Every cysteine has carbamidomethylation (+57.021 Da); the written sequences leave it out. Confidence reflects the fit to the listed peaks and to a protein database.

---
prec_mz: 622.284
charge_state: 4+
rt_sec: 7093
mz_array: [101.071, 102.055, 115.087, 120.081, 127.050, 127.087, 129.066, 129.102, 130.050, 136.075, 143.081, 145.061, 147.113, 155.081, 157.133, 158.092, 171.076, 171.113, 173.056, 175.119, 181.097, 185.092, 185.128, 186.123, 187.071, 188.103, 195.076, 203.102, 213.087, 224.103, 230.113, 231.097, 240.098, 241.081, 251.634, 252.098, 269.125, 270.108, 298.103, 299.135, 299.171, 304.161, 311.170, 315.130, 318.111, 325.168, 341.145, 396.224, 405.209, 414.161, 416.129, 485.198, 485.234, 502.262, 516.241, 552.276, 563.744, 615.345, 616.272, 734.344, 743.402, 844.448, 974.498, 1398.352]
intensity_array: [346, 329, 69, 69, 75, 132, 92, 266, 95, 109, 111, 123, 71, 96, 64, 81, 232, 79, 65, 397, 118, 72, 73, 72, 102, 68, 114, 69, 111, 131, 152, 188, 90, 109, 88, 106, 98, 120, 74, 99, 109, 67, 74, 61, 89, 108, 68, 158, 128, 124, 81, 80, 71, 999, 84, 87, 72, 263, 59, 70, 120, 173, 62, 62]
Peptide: unidentified
Precursor neutral mass: 2485.107 Da

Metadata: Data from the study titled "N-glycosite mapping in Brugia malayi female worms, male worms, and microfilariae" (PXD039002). The sample was taken from Brugia malayi. Recorded for this sample: material: whole worms; time: adult male; treatment: PNGase F deglycosylation in 18O water; extract: total tryptic peptides (no enrichment). The protease used was trypsin. Acquired on Q Exactive.